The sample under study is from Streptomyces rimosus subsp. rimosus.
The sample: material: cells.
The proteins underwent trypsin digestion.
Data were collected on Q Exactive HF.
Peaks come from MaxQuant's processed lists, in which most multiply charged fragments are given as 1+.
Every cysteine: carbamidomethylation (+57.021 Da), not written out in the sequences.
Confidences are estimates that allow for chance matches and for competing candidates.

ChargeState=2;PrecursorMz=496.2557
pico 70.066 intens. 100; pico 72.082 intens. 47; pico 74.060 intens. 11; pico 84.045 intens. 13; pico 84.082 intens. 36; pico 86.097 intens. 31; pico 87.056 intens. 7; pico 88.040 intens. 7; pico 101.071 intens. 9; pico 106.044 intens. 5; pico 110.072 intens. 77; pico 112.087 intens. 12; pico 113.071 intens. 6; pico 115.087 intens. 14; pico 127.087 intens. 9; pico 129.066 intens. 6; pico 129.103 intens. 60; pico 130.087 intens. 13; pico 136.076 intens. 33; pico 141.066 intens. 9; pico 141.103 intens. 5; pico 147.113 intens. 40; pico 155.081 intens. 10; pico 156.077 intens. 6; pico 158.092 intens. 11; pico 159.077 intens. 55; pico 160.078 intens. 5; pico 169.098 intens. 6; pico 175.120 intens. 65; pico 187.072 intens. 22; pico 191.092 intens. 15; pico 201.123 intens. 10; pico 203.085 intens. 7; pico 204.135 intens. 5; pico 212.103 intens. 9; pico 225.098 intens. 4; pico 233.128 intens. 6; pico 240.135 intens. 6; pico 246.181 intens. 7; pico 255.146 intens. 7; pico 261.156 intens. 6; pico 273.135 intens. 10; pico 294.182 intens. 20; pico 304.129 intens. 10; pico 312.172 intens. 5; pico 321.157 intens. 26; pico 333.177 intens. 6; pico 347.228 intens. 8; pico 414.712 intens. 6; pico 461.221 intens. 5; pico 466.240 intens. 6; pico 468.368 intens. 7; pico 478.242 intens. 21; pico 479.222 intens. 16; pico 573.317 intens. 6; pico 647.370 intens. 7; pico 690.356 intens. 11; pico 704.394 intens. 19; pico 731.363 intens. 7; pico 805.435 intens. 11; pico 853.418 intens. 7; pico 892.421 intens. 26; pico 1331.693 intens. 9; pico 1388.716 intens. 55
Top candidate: DATGNSVTVK (prob. 99%)
Mods: none
Calculated monoisotopic mass: 990.4982 Da
Precursor mass error: -1.4 ppm
Share of listed intensity explained: 31%
Backbone bonds with an ion: 6 of 9
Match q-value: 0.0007
Protein: DNA topoisomerase 1 (topA, A0ABY3Z1Z7)
Position in protein: 423-432
Measured neutral mass: 990.497 Da
Residues the ladder does not order: D1-A2, N5-V7
Interpreted peaks: y1 (147.113), y2 (246.181), y3 (347.228), y6 (647.370), y7 (704.394), y8 (805.435), b2 (187.072), y1-H2O (129.103), y1-NH3 (130.087), a1 (88.040), a2 (159.077), imm. V (72.082), imm. T (74.060), imm. K-NH3 (84.082), imm. N (87.056)